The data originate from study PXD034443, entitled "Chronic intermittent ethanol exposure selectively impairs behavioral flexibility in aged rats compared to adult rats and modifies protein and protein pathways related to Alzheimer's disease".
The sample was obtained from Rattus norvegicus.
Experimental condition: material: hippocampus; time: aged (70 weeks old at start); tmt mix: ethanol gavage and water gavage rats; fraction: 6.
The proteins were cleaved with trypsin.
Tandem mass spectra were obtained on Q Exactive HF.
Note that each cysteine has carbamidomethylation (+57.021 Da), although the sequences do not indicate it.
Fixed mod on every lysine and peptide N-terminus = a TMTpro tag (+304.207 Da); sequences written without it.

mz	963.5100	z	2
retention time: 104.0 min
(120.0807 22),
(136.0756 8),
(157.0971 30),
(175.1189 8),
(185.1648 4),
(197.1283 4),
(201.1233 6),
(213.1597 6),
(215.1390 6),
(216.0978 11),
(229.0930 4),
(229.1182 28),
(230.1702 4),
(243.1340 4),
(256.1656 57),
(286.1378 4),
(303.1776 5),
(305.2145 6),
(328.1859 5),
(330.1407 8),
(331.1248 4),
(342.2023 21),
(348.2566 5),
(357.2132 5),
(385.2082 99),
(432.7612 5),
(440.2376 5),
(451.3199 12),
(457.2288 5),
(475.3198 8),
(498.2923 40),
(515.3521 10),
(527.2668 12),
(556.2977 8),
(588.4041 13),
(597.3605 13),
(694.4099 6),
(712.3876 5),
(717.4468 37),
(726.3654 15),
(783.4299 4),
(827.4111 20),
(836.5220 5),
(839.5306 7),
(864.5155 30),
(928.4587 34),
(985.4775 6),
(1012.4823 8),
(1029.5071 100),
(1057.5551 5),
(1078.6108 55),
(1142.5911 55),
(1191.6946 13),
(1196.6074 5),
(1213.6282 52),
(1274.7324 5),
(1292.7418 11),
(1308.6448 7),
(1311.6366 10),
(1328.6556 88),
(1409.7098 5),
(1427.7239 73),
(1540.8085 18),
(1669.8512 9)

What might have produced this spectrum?
GLLEFVDITATNNTN - 0.99

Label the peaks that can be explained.
b7 = 1078.6108, b4 = 717.4468, b5 = 864.5155, Imm-F = 120.0807, b3 = 588.4041, b8 = 1191.6946, y2-H2O = 216.0978, b9 = 1292.7418, b2 = 475.3198, y3-H2O = 330.1407, whole tag = 305.2145, b9-H2O = 1274.7324, a5 = 836.5220, y3-NH3 = 331.1248

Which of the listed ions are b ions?
b2, b3, b4, b5, b7, b8 and b9.

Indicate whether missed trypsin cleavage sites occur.
Missed sites: 0.

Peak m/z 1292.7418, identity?
The m/z 1292.7418 peak is b9, meaning the first 9 residues (GLLEFVDIT), charge 1+.